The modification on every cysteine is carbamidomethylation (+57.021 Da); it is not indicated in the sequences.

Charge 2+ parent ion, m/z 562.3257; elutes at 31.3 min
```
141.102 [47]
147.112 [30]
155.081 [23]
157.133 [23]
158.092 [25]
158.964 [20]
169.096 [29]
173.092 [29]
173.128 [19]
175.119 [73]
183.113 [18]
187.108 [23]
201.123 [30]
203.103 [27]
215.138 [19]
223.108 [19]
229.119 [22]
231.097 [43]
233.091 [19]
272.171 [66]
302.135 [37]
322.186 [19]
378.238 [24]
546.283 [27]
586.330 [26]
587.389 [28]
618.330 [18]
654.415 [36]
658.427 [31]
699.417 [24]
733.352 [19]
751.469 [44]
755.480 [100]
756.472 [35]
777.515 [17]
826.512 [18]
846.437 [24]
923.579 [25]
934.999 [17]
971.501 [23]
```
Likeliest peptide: EAPAPATVVIR
Assignment confidence: 0.99
Mods: none; Formula: C50H86N14O15; Monoisotopic mass: 1122.6397 Da; Mass error: -2.5 ppm; Matched intensity: 30%; Cleavages seen: 6 of 10; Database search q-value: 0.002; Organism: Madurella mycetomatis; Measured neutral mass: 1122.637 Da
Ions assigned: 755.480 y7, 175.119 y1, 658.427 y6, 173.092 a2, 587.389 y5, 158.092 y1-NH3, 923.579 y9, 378.238 y7++, 826.512 y8

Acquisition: Taxonomy: Madurella mycetomatis. Conditions of this sample: strain: MM55; material: mycelia; treatment: iron limitation; time: 7 days; medium: iron-deplete yeast nitrogen base with glucose and glutamine, pH 6.5; extract: SDS lysate, FASP tryptic digest. Cleavage enzyme: trypsin. Acquisition: HCD on Q Exactive.